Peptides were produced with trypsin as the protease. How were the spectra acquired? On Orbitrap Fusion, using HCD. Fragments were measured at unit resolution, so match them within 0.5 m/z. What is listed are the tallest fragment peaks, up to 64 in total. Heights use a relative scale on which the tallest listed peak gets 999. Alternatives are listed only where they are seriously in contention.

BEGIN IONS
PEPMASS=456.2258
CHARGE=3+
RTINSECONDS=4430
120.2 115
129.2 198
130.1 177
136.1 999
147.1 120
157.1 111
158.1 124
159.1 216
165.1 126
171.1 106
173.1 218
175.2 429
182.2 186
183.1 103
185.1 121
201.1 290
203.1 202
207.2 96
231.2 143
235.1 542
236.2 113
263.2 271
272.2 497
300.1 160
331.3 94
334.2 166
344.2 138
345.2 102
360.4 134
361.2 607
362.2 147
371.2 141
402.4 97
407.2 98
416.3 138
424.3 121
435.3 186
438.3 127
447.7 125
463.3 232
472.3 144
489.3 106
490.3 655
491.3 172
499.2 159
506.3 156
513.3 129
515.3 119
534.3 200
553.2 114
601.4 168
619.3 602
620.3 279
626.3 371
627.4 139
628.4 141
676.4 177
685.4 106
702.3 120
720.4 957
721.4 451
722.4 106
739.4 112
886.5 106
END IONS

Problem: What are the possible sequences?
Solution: YVAEAITEEWR [0.99]

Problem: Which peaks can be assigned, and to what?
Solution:
- immonium Y, 136.1
- y1-H2O, 157.1
- y1-NH3, 158.1
- immonium W, 159.1
- y1, 175.2
- a2, 235.1
- b2, 263.2
- b3, 334.2
- y2-NH3, 344.2
- y2, 361.2
- y2 13C, 362.2
- a4, 435.3
- b4, 463.3
- y3-H2O, 472.3
- y3, 490.3
- y3 13C, 491.3
- b5, 534.3
- y4-H2O, 601.4
- y4, 619.3
- y4 13C, 620.3
- y5, 720.4
- y5 13C, 721.4